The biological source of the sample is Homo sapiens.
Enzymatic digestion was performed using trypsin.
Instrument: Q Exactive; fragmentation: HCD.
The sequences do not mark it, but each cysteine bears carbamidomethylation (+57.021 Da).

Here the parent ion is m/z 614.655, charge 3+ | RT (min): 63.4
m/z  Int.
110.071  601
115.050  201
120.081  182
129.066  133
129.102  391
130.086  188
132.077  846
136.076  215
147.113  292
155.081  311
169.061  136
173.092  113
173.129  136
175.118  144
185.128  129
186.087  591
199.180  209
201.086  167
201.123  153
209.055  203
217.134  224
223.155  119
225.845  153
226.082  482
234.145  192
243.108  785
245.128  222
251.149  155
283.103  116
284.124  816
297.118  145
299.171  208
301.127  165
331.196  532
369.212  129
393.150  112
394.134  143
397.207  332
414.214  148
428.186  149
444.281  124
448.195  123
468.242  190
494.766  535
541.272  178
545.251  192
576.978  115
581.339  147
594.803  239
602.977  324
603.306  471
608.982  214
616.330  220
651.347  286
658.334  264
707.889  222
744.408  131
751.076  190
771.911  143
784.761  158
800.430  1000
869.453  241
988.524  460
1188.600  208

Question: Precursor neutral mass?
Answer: A neutral mass of 1840.943 Da follows from (m/z − 1.00728) × 3.

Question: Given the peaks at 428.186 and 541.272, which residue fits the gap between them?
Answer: The match is leucine or isoleucine (L/I): gap 113.086, residue mass 113.084.

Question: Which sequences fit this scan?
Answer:
1) NQGQLIAEPFYHLPSK: 99%

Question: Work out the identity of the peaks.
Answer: 110.071 is immonium H, 120.081 is immonium F, 129.102 is y1-H2O, 130.086 is y1-NH3, 136.076 is immonium Y, 147.113 is y1, 173.092 is internal AE-CO, 185.128 is internal IA, 186.087 is internal QG, 201.086 is internal AE, 217.134 is internal PF-CO, 223.155 is internal HL-CO, 226.082 is b2-NH3, 234.145 is y2, 243.108 is b2, 245.128 is internal PF, 251.149 is internal HL, 283.103 is b3-NH3, 299.171 is internal GQL, 301.127 is internal YH, 331.196 is y3, 414.214 is internal YHL, 428.186 is b4, 444.281 is y4, 448.195 is internal FYH, 494.766 is y8++, 541.272 is b5, 545.251 is internal PFYH, 581.339 is y5, 594.803 is y10++, 608.982 is p-NH3+++, 651.347 is y11++, 658.334 is internal PFYHL, 707.889 is y12++, 744.408 is y6, 771.911 is y13++, 800.430 is y14++, 988.524 is y8, 1188.600 is y10

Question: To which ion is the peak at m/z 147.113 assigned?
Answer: m/z 147.113, ion y1, the last residue (K), charge 1+.

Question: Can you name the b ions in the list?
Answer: b2, b4 and b5.